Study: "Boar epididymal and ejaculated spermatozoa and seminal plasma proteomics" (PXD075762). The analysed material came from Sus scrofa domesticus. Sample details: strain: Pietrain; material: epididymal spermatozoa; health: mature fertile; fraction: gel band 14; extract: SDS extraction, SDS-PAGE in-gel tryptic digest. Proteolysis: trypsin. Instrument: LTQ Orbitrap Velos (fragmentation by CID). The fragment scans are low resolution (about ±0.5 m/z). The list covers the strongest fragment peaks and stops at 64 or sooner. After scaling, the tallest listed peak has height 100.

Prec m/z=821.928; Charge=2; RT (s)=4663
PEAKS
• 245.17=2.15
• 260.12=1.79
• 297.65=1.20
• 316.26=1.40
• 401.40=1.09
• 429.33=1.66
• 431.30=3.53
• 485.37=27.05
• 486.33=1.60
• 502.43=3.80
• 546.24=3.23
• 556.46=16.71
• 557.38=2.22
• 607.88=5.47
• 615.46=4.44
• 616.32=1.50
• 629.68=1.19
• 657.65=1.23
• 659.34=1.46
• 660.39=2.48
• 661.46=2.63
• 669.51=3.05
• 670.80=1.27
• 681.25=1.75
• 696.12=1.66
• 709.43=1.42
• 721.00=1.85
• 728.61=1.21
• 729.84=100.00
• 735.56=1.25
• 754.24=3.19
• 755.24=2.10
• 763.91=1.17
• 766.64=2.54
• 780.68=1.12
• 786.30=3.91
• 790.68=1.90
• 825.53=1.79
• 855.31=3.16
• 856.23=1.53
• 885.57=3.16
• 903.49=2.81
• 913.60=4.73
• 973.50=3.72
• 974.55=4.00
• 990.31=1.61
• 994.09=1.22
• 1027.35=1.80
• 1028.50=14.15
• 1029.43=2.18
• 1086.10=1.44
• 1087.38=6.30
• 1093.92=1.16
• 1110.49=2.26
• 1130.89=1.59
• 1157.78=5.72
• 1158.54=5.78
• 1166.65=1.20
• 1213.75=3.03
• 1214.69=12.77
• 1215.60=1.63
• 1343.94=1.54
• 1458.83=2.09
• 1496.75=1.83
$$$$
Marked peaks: y12^2 729.84, y4 485.37, y5 556.46, y9 1028.50, y10 1214.69, b10 1158.54, y10^2 607.88, y8 913.60, b5 615.46, b8 974.55, y6 669.51, y5 13C 557.38, y9 13C 1029.43, y12 1458.83, y10 13C 1215.60, y4 13C 486.33, b5 13C 616.32
Hits:
* ALPFWN[Deamidated]DEIAPQIK: 0.99
Formula: C78H115N17O22; Monoisotopic mass: 1641.8403 Da; Bonds covered: 7 of 13; Precursor neutral mass: 1641.841 Da; Residues whose order the peaks leave open: A1-L2, P3-F4, D7-E8, P11-K14